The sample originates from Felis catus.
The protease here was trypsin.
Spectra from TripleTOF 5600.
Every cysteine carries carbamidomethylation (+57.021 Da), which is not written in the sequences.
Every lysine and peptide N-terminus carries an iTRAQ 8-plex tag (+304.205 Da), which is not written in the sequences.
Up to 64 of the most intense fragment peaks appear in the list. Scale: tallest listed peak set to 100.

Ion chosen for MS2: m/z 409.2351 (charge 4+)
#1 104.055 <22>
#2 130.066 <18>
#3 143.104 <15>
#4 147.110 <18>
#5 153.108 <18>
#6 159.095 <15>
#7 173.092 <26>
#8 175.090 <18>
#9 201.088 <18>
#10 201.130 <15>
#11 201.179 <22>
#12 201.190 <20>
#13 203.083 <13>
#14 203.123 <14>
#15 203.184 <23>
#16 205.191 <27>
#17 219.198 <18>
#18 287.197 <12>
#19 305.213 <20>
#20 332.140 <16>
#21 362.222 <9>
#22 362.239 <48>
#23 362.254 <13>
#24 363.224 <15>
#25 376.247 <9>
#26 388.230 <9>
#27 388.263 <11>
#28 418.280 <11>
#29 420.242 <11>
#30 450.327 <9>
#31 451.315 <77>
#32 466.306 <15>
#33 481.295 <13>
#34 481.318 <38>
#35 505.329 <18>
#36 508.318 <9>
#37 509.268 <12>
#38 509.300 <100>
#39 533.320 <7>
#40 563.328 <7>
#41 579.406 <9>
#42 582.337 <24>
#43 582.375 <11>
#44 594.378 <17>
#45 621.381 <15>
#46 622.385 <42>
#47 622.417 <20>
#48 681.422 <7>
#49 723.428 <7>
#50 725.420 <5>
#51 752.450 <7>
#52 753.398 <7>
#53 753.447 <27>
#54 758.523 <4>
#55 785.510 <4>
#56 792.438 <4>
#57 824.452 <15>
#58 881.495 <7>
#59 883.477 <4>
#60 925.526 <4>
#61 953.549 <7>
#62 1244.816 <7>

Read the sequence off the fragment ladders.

Taking the precursor at m/z 409.2351 with its charge of 4+, we get a neutral mass of 1632.911 Da.

With water plus a proton (19.018) as the starting point, the y ladder from the C-terminus reads:
y1 451.315: +432.297 = K(+304.21)
y3 681.422: +230.107 = possibly E + T, or M + V
y5 881.495: +200.073 = possibly A + E
Last y ion to MH+: 752.42 = unidentified residues

b series | from N-terminus | start H+ (1.007):
b1 362.239: +361.232 = G with the terminal +304.21
b2 509.300: +147.061 = F
b3 622.385: +113.085 = L/I
b5 824.452: +202.067 = possibly A + M, or D + S

Between the cleavages of b 622.385 and y 881.495, by the precursor mass: 131.05 = M
Between the cleavages of b 824.452 and y 881.495, by the precursor mass: 71.02 = A
Between the cleavages of b 824.452 and y 681.422, by the precursor mass: 129.05 = E

These steps get as far as GFLMAE{230.107}K, leaving the gaps open. Any L could be I.

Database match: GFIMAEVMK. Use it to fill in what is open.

Gap 230.107 -> VM (230.109)
The peptide's calculated mass is 1632.919 Da.

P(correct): 99%
Peaks accounted for:
mz,ion
451.315,y1
681.422,y3
881.495,y5
563.328,y7(2+)
362.239,b1
509.300,b2
622.385,b3
824.452,b5
481.295,a2
594.378,a3
104.055,Imm-M
305.213,tag ion